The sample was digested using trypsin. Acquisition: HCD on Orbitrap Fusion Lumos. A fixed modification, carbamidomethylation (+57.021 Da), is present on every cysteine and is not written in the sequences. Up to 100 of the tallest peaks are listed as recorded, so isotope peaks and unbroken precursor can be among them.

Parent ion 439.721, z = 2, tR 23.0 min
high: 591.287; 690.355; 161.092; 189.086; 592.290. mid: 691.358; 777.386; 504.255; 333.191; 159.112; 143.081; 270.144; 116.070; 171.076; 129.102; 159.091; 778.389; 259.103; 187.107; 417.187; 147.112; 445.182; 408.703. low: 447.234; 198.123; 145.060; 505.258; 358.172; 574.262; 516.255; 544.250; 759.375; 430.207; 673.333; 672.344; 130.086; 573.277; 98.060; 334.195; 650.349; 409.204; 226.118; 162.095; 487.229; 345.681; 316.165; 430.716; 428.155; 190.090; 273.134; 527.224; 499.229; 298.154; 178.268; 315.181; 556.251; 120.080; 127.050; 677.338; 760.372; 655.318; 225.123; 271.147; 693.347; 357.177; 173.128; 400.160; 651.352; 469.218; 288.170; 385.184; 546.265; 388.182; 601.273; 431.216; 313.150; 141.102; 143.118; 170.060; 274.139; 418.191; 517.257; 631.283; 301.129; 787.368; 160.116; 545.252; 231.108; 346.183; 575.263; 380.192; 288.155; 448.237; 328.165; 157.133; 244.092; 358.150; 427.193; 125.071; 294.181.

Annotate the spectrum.
147.112 y1 +K; 333.191 y2 +W; 447.234 y3 +N; 504.255 y4 +G; 591.287 y5 +S; 690.355 y6 +V; 345.681 y6(2+); 777.386 y7 +S; 189.086 b2 +TS; 288.155 b3 +V; 129.102 y1-H2O; 130.086 y1-NH3; 315.181 y2-H2O; 316.165 y2-NH3; 430.207 y3-NH3; 487.229 y4-NH3; 573.277 y5-H2O; 574.262 y5-NH3; 672.344 y6-H2O; 673.333 y6-NH3; 759.375 y7-H2O; 380.192 y7-H2O(2+); 171.076 b2-H2O; 270.144 b3-H2O; 357.177 b4-H2O; 161.092 a2; 430.716 precursor-H2O(2+); 127.050 internal-SG-H2O; 145.060 internal-SG; 159.112 internal-SV-CO; 187.107 internal-SV; 259.103 internal-SGN; 273.134 internal-NW-CO; 274.139 internal-SVS; 301.129 internal-NW; 358.150 internal-GNW; 358.172 internal-VSGN; 445.182 internal-SGNW; 159.091 imm. W; 160.116 internal-SV-CO 13C; 162.095 a2 13C; 190.090 b2 13C; 271.147 b3-H2O 13C; 334.195 y2 13C; 346.183 y6(2+) 13C; 431.216 precursor-H2O(2+) 13C; 448.237 y3 13C; 505.258 y4 13C; 575.263 y5-NH3 13C; 592.290 y5 13C; 691.358 y6 13C; 760.372 y7-H2O 13C; 778.389 y7 13C

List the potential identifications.
TSVSGNWK
Match confidence: secure, 99%
Next best: none close

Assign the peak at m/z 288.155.
The peak at m/z 288.155 is the ion b3, which here means the first 3 residues (TSV), charge 1+.

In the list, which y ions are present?
y1, y2, y3, y4, y5, y6 and y7.

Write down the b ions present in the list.
b2 and b3.

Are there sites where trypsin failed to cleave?
No, none.